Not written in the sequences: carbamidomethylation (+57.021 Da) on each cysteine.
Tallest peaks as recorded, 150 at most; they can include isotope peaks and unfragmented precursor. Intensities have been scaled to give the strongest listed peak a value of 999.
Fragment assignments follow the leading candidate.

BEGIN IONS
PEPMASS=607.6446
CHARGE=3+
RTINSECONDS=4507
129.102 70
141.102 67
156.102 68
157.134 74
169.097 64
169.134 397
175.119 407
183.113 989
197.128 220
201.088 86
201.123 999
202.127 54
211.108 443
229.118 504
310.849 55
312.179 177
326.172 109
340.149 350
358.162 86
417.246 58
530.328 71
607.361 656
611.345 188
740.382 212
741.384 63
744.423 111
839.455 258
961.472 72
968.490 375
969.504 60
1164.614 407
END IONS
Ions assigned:
201.12 a2+
229.12 b2+
211.11 b2-H2O+
175.12 y1+
1164.61 y9+
169.13 internal-PV-CO
968.49 y7+
340.15 b3-H2O+
839.46 y6+
197.13 internal-PV
740.38 y5+
611.35 y4+
312.18 y2+
326.17 internal-PVE
201.09 internal-EA
358.16 b3+
141.10 internal-AP-CO
169.10 internal-AP
741.38 y5+ iso1
202.13 a2+ iso1
Sequences that fit:
  EVEVEAPVEVEWLHR: very high, 99%
Modified residues: none
Formula: C82H125N21O26
Theoretical neutral mass: 1819.9105 Da
Intensity explained: 71%
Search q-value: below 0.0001
Neutral mass: 1819.912 Da
Residues whose order the peaks leave open: E1-V2, V4-A6, P7-V8, W12-L13

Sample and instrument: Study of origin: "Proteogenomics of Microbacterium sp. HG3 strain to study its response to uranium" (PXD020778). Material from Microbacterium sp. was analysed. Digestion was done with trypsin. The instrument used was Q Exactive HF.